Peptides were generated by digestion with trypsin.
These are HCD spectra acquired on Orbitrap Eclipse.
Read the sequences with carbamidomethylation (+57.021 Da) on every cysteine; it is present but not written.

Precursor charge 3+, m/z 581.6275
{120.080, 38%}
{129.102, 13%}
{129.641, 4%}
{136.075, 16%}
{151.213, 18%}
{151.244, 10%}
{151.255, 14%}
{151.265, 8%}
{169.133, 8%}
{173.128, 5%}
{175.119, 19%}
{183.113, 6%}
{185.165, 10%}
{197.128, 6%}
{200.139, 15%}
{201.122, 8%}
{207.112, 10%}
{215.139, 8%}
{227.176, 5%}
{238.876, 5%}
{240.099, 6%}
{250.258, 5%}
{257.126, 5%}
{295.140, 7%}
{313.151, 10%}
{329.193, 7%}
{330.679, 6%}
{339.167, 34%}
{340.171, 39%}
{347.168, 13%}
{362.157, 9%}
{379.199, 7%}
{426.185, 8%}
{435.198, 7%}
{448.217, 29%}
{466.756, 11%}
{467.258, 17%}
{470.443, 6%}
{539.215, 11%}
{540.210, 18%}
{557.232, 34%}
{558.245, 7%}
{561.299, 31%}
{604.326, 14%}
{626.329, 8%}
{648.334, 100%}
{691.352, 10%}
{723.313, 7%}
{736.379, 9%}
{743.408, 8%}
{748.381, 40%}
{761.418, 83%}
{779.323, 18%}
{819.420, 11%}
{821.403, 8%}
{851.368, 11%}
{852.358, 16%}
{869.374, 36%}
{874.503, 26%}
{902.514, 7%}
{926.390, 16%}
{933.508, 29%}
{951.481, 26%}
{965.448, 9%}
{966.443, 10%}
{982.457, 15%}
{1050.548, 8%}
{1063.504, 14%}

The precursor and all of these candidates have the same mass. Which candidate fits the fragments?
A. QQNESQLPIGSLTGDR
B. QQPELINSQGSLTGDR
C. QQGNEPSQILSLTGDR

Choose C, QQGNEPSQILSLTGDR.

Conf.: 99%
What each peak is: y6 (648.33), y7 (761.42), b8 (869.37), b5 (557.23), y5 (561.30), y4 (448.22), y8 (874.50), y1 (175.12), b5-NH3 (540.21), b8-NH3 (852.36), b9 (982.46), y3 (347.17), b8-H2O (851.37), b5-H2O (539.22), PSQ internal (313.15), b9-NH3 M+1 (966.44), b9-NH3 (965.45), y7-H2O (743.41), LT internal (215.14), LS internal (201.12), PSQ-H2O internal (295.14), b7-H2O (723.31), LT-H2O internal (197.13), LS-H2O internal (183.11), b2-NH3 (240.10), IL internal (227.18), b2 (257.13), LS-CO internal (173.13)